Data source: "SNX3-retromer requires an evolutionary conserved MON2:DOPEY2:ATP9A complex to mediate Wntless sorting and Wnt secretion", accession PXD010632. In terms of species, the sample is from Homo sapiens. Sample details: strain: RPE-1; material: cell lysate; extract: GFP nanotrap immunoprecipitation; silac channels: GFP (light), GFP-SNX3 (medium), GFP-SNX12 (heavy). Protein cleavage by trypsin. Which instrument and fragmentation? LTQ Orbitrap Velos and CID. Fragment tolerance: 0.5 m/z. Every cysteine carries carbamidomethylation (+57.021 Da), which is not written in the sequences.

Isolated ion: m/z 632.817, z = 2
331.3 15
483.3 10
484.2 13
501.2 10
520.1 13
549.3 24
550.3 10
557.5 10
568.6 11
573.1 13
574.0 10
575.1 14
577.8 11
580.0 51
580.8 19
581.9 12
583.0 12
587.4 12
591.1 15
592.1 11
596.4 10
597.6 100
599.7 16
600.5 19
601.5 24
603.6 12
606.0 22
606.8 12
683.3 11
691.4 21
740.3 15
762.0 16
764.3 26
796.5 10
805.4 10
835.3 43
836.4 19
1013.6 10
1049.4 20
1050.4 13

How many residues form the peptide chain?
It contains 12 residues.

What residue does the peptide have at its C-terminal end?
It is lysine (K).

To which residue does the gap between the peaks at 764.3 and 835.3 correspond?
The separation is 71.0, consistent with alanine (A) at residue mass 71.0.

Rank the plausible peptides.
NTDVAQSPEAPK[+8.0142] - very high

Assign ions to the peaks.
ion	m/z
b3	331.3
b5-H2O	483.3
b5-NH3	484.2
b5	501.2
y5	549.3
y5 iso1	550.3
y7	764.3
y8	835.3
y8 iso1	836.4
y10	1049.4
y10 iso1	1050.4

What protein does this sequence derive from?
Ribosome-binding protein 1 (RRBP1, Q9P2E9), residues 609 to 620.

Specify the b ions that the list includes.
b3 and b5.

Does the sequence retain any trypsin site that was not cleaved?
There are none.